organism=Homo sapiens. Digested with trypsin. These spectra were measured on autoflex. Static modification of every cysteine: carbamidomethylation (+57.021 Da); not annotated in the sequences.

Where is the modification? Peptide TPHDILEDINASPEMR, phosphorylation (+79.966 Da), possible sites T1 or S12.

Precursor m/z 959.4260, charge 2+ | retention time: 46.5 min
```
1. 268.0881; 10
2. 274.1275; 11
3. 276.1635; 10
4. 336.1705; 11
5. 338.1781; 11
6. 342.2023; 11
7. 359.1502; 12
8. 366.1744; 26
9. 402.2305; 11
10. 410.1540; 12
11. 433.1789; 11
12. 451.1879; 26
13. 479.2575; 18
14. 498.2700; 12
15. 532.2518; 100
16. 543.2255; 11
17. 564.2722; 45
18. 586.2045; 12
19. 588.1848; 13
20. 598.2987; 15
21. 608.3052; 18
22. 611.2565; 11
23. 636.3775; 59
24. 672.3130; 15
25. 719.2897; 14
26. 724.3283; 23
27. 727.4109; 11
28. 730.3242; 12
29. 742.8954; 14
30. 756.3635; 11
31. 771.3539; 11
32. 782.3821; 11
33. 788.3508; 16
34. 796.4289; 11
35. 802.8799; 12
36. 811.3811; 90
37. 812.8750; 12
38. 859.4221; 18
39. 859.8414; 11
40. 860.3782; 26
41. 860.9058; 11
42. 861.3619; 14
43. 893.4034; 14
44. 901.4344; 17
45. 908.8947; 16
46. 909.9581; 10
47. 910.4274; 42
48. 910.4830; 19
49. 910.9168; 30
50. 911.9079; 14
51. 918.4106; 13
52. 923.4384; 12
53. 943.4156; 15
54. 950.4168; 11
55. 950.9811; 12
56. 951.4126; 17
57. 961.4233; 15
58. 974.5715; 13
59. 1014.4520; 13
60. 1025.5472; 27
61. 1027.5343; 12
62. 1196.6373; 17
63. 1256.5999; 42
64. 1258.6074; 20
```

The site is S12, that is, TPHDILEDINAS(ph)PEMR. The ions b4 at 451.1879, b5 at 564.2722 and y14++ at 860.3782 fit S12 and not T1.

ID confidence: very strong
Assignments: 532.2518 -> y4; 811.3811 -> y14-H3PO4++; 564.2722 -> b5; 910.4274 -> precursor-H3PO4++; 1256.5999 -> y11-H3PO4; 366.1744 -> HDI internal; 451.1879 -> b4; 860.3782 -> y14++; 479.2575 -> HDIL internal; 908.8947 -> y15++; 672.3130 -> y6-H3PO4; 1014.4520 -> y9-H3PO4; 336.1705 -> b3; 950.4168 -> precursor-H2O++; 342.2023 -> DIL internal; 433.1789 -> b4-H2O